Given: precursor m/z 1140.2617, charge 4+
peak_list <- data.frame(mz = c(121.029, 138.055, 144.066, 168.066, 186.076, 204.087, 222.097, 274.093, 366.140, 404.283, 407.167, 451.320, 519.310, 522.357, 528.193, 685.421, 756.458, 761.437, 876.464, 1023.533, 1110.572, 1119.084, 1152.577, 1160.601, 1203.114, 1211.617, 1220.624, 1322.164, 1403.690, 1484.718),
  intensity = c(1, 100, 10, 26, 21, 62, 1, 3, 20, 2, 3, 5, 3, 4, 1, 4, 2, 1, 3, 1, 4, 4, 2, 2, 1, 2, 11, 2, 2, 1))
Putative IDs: {"(+304.21)-VDLEDFENNTAYAK(+304.21), glycosylated (about 2321 Da of glycan, composition uncertain)": "90%"}
Ions assigned: 451.320 y(1)+; 522.357 y(2)+; 685.421 y(3)+; 756.458 y(4)+; 404.283 b(1)+; 519.310 b(2)+; 761.437 b(4)+; 876.464 b(5)+; 1023.533 b(6)+; 1152.577 b(7)+; 138.055 oxonium HexNAc fragment; 144.066 oxonium HexNAc fragment; 168.066 oxonium HexNAc-2H2O; 186.076 oxonium HexNAc-H2O; 204.087 oxonium HexNAc; 366.140 oxonium HexHexNAc; 528.193 oxonium Hex2HexNAc; 1119.084 Y0++; 1220.624 Y1++; 1322.164 Y2++

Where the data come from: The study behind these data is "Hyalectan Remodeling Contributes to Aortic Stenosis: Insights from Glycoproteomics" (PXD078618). The sample was sourced from Homo sapiens. The sample: material: aortic valve leaflet; extract: guanidine HCl extract, glycopeptide enriched (HILIC-Z); multiplexed groups: control valve, noncalcified and calcified regions of diseased valve, pooled reference. Digestion was done with trypsin. MS/MS on Orbitrap Ascend, fragmentation by HCD.